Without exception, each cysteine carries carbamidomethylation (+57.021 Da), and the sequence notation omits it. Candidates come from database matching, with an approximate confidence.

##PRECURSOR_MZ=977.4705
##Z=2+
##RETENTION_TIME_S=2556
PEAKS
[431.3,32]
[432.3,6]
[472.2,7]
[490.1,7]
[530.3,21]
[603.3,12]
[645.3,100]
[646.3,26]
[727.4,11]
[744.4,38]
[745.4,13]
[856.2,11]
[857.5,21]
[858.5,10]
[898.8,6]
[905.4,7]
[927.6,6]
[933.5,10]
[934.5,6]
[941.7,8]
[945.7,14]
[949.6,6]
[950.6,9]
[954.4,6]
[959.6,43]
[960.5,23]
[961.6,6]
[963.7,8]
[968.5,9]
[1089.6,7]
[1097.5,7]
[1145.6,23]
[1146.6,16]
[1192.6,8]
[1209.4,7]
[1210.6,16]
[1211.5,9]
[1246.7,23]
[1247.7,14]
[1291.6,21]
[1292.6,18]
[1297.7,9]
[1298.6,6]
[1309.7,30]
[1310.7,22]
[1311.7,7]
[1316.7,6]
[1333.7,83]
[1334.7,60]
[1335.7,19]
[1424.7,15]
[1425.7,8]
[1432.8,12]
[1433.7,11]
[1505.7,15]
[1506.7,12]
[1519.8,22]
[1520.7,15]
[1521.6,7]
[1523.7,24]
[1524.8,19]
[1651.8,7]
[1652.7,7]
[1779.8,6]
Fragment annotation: 431.3 y3 +QQR; 530.3 y4 +V; 645.3 y5 +D; 744.4 y6 +V; 857.5 y7 +L; 1145.6 y9 +CQ; 1246.7 y10 +T; 1333.7 y11 +S; 1432.8 y12 +V; 1519.8 y13 +S; 1097.5 b10; 1210.6 b11 +L; 1309.7 b12 +V; 1424.7 b13 +D; 1523.7 b14 +V; 1651.8 b15 +Q; 727.4 y6-17; 1316.7 y11-17; 603.3 b6-18; 1192.6 b11-18; 1291.6 b12-18; 1505.7 b14-18; 432.3 y3 iso1; 646.3 y5 iso1; 745.4 y6 iso1; 858.5 y7 iso1; 1146.6 y9 iso1; 1211.5 b11 iso1; 1247.7 y10 iso1; 1310.7 b12 iso1; 1334.7 y11 iso1; 1425.7 b13 iso1; 1433.7 y12 iso1; 1520.7 y13 iso1; 1524.8 b14 iso1; 1652.7 b15 iso1
Best hit: SSM(+15.99)ISVSTCQLVDVQQR
Estimated probability: 0.99
Molecular formula: C78H136N24O30S2
Calculated mass: 1952.9296 Da
Backbone bonds with an ion: 11 of 16
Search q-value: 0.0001
Organism: Chlamydomonas reinhardtii
Neutral mass: 1952.926 Da
Residues the ladder does not order: S1-I4, C9-Q10, Q16-R17

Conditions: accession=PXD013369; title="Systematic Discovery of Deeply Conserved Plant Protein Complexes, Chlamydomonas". Biological source: Chlamydomonas reinhardtii. Conditions of this sample: run type: fraction series; material: whole cells; fraction: 50. Peptides were generated by digestion with trypsin. Fragmentation was carried out by CID. Fragment masses are of low resolution, good to about 0.5 m/z.